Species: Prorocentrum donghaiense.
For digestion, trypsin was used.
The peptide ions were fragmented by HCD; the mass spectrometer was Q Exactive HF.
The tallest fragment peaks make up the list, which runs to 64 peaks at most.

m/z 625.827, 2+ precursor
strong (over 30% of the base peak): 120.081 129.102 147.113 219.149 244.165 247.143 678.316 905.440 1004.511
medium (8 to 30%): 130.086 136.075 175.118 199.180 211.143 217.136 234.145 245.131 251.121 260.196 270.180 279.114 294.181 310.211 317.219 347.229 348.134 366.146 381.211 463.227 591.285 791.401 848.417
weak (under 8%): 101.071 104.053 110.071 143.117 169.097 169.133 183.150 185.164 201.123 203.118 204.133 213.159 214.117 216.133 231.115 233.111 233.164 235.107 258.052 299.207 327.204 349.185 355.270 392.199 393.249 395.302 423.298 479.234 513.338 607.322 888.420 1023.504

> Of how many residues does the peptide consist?
A total of 12 residues.

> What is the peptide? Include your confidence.
VFVGGLSQNSSR (99%)

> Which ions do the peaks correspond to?
- 175.118: y1 +R
- 349.185: y3 +SS
- 463.227: y4 +N
- 591.285: y5 +Q
- 678.316: y6 +S
- 791.401: y7 +L
- 848.417: y8 +G
- 905.440: y9 +G
- 1004.511: y10 +V
- 247.143: b2 +VF
- 888.420: y9-NH3
- 219.149: a2
- 201.123: int(LS)
- 214.117: int(VGG)
- 327.204: int(VGGL)
- 101.071: imm(Q)
- 120.081: imm(F)

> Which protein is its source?
RRM domain-containing protein (PCOR1329_LOCUS65005, A0ABN9W8J5, Prorocentrum cordatum), residues 15 to 26.

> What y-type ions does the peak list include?
y1, y3, y4, y5, y6, y7, y8, y9 and y10.